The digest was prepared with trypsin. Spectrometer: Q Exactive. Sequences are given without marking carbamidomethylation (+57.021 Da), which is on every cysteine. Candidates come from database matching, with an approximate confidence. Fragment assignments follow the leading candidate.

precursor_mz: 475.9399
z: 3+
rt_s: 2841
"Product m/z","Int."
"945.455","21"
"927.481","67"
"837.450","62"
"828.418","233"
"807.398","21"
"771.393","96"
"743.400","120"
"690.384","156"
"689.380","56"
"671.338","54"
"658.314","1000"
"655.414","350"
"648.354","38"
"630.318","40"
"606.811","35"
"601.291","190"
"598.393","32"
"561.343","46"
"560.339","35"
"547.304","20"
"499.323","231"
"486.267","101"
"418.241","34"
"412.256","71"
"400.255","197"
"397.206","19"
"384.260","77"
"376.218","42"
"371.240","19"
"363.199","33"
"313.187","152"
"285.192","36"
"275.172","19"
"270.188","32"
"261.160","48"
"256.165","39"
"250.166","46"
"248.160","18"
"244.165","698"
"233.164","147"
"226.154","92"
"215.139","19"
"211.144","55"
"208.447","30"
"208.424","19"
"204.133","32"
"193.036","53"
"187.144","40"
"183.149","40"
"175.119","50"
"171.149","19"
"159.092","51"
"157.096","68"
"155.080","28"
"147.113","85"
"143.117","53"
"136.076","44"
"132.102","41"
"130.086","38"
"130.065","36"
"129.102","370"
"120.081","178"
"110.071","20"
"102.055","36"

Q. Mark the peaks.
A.
129.102  y1-H2O
130.086  y1-NH3
147.113  y1
157.096  int. GV
187.144  int. LT-CO
215.139  int. LT
226.154  y2-H2O
244.165  y2
250.166  y5²⁺
256.165  int. GVV
270.188  b2
313.187  int. GVVG
371.240  b3
400.255  y4
486.267  b4
499.323  y5
598.393  y6
601.291  b5
630.318  a6
655.414  y7
658.314  b6
743.400  a7
771.393  b7
828.418  b8
927.481  b9

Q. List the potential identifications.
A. RLTDDGIGVVGVPK 99%
Likely also present: LFELATAGK/2 at m/z 475.27, with y2 204.133, b2 261.160, y3 275.172, y4 376.218, y6 560.339, y7 689.380